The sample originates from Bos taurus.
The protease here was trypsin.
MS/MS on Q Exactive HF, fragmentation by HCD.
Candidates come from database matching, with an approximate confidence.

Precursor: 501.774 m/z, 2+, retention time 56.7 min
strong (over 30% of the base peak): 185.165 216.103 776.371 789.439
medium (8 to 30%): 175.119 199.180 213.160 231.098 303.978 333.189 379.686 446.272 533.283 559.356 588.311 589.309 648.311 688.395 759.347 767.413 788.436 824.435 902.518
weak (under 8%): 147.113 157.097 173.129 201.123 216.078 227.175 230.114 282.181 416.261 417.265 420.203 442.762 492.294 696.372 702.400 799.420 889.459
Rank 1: LLQDIMNR - 99%
Calculated monoisotopic mass: 1001.5328 Da
Explained intensity: 26%
Cleavages seen: 6 of 7
Organism: Bos taurus
Measured neutral mass: 1001.533 Da
Order not fixed by the main ion series: M6-N7
Fragment matches: 175.119 y1, 420.203 y3, 533.283 y4, 648.311 y5, 776.371 y6, 889.459 y7, 227.175 b2, 759.347 y6-NH3, 379.686 y6-H2O(2+), 696.372 b6-H2O, 199.180 a2
Probably mixed in: VLTEIIASR, charge 2, m/z 501.30; its peaks: 213.160 b2, 333.189 y3, 446.272 y4, 559.356 y5, 688.395 y6